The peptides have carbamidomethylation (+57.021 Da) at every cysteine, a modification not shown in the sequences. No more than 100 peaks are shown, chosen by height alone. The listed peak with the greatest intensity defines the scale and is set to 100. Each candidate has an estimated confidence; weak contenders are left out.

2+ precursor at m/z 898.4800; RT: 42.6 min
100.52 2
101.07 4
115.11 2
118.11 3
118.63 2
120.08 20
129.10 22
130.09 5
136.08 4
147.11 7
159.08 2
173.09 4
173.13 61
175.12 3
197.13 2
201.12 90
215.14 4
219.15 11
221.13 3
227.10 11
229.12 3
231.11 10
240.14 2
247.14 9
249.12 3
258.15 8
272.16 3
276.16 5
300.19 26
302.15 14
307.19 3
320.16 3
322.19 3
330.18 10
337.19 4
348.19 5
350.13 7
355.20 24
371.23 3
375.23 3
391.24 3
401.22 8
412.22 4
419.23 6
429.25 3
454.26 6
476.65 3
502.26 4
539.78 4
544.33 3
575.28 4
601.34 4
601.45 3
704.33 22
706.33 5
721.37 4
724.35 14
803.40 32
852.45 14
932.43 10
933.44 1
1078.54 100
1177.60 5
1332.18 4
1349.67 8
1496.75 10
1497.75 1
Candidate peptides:
- TVVFTAVPEKGYEVEK: near certain
Modifications: none
Calculated mass: 1794.9404 Da
Error: +2.8 ppm
Matched intensity: 84%
Source protein: BIG2 domain-containing protein (HMPREF9195_01291, A0AA87NSU6)
Position in protein: 72-87
Observed mass: 1794.945 Da
Stretches of unproven order: T1-V2, T5-A6, P8-E9, G11-E13
Ions assigned: {"120.08": "imm F", "129.10": "y1-H2O+", "130.09": "y1-NH3+", "136.08": "imm Y", "147.11": "y1+", "173.09": "int. TA", "173.13": "a2+", "197.13": "int. VP", "201.12": "b2+", "219.15": "int. VF-CO", "221.13": "int. FT-CO", "227.10": "int. PE", "229.12": "int. EV", "231.11": "int. FT-H2O", "247.14": "int. VF", "249.12": "int. FT", "258.15": "y2-H2O+", "272.16": "int. TAV", "276.16": "y2+", "300.19": "b3+", "302.15": "int. FTA-H2O", "320.16": "int. FTA", "330.18": "int. VFT-H2O", "337.19": "int. PEK-H2O", "348.19": "int. VFT", "350.13": "int. GYE", "355.20": "int. PEK", "375.23": "y3+", "412.22": "int. PEKG", "419.23": "int. VFTA", "429.25": "b4-H2O+", "454.26": "int. VPEK", "539.78": "y9++", "575.28": "int. PEKGY", "601.34": "b6-H2O+", "704.33": "int. PEKGYE", "706.33": "y6-H2O+", "724.35": "y6+", "852.45": "y7+", "1078.54": "y9+", "1177.60": "y10+", "1349.67": "y12+", "1496.75": "y13+", "1497.75": "y13+ 13C"}

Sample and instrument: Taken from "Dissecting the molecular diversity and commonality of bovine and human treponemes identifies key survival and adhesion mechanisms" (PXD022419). The sample: material: cell pellet. Protease for the digest: trypsin. Measured on Q Exactive.